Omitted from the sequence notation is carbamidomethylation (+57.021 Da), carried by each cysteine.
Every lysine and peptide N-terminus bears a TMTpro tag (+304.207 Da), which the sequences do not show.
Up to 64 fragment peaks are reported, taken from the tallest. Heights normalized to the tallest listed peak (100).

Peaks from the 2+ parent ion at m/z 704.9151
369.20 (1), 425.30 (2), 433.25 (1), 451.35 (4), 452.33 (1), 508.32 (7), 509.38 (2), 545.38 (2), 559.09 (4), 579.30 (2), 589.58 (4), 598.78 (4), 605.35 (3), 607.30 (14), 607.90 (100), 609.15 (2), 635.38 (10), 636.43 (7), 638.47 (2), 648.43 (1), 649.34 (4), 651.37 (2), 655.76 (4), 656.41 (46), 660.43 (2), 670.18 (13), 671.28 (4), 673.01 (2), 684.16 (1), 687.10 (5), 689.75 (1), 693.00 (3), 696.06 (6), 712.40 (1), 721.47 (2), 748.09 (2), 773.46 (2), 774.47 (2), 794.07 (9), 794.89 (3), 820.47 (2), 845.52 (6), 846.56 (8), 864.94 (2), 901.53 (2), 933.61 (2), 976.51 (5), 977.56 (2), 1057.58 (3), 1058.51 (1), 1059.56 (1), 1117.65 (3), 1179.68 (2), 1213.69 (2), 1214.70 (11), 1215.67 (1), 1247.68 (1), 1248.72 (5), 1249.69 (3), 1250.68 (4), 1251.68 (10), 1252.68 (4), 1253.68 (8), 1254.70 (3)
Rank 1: QGVALQYLGR (90%)
Formula: C57[13C]7H106N16[15N]2O17; Error: -0.2 ppm; Intensity explained: 8%; Bonds covered: 5 of 9; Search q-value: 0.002; Source protein: Tetratricopeptide repeat protein 28 (TTC28, Q96AY4); Location: 132-141; Taxon: Homo sapiens; Observed mass: 1407.816 Da
Assignments:
- 508.32: y4
- 976.51: y9
- 589.58: b3
- 660.43: b4
- 773.46: b5
- 696.06: p-H2O^2+
- 509.38: y4 iso1
- 977.56: y9 iso1

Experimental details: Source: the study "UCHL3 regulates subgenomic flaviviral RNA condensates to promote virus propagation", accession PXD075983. The sample was prepared from Homo sapiens. Recorded for this sample: strain: HEK293; material: streptavidin pulldown of cell lysate; extract: biotinylated proteins (BASU proximity labelling, streptavidin enrichment); mixed conditions: ZIKV sfRNA-BoxB or control RNA motif, Zika virus or mock infection. The proteins had been digested by trypsin. The spectra come from Q Exactive HF, and fragmentation was by CID. Expect fragment mass errors of up to 0.5 m/z.